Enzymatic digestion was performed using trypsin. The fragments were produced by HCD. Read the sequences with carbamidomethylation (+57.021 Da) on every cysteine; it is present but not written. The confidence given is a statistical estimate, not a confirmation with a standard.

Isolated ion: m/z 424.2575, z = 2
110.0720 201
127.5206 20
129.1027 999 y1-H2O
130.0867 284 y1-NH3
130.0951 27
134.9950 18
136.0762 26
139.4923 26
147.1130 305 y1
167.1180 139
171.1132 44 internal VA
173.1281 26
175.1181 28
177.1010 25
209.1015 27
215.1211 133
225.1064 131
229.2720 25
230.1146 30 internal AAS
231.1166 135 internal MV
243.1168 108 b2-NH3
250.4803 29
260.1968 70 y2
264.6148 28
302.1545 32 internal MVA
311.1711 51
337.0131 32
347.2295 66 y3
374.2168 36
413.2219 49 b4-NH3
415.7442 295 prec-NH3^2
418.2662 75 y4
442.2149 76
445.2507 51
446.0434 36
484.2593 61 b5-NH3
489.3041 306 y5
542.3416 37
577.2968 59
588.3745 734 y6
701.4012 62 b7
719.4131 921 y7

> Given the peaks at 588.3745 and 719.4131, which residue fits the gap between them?
The match is methionine (M): gap 131.0386, residue mass 131.0405.

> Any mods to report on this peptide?
Negative.

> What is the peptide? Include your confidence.
KMVAASIK (prob. 99%)

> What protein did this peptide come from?
Bleomycin hydrolase (BLMH, Q13867), residues 310 to 317.

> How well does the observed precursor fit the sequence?
Theory gives m/z 424.2571; the error is then +0.9 ppm.